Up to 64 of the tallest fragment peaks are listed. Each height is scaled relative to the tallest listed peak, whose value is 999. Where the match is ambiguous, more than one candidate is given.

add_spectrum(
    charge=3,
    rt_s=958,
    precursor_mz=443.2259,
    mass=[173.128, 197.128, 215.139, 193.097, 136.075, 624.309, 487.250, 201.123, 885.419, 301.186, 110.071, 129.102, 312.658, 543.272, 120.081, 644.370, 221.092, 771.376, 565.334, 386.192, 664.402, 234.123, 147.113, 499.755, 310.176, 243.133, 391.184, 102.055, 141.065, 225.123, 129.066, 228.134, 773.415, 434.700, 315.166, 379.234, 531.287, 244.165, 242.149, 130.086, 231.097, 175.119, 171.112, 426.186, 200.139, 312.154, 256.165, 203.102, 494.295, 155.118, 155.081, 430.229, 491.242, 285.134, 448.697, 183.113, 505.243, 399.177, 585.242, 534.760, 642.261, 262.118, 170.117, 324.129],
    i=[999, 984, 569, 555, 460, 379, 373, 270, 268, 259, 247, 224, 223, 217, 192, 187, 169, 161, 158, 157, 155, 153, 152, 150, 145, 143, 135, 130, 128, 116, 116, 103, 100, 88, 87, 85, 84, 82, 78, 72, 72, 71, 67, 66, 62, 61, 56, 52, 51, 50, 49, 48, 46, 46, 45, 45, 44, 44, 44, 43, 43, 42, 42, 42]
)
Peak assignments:
* 147.113 = y1
* 244.165 = y2
* 301.186 = y3
* 430.229 = y4
* 487.250 = y5
* 624.309 = y6
* 312.658 = y6++
* 771.376 = y7
* 386.192 = y7++
* 885.419 = y8
* 499.755 = y9++
* 543.272 = y10++
* 243.133 = b2
* 129.102 = y1-H2O
* 130.086 = y1-NH3
* 434.700 = y8-NH3++
* 491.242 = y9-NH3++
* 534.760 = y10-NH3++
* 225.123 = b2-H2O
* 312.154 = b3-H2O
* 505.243 = b9-H2O++
* 102.055 = a1
* 215.139 = a2
* 315.166 = internal-SLN
* 324.129 = internal-HGE
* 399.177 = internal-NFH
* 110.071 = imm. H
* 120.081 = imm. F
Peptide: ELSLNFHGEGPK, confident, 99%
Modified residues: none
Chemical formula: C59H90N16O19
Precursor mass error: -0.7 ppm
Share of listed intensity explained: 44%
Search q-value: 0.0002
Source protein: DNA-directed RNA polymerase subunit alpha (rpoA, A3DJK1)
Residues: 84-95
Taxon: Acetivibrio thermocellus
Residues whose order the peaks leave open: E1-L2

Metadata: Sample details: organism: SEM1b microbial consortium (Ruminiclostridium thermocellum, Coprothermobacter proteolyticus, Methanothermobacter thermautotrophicus and others); material: cells from culture; medium: spruce cellulose medium; time: 18 h. Enzyme: trypsin. Setup: Q Exactive, HCD.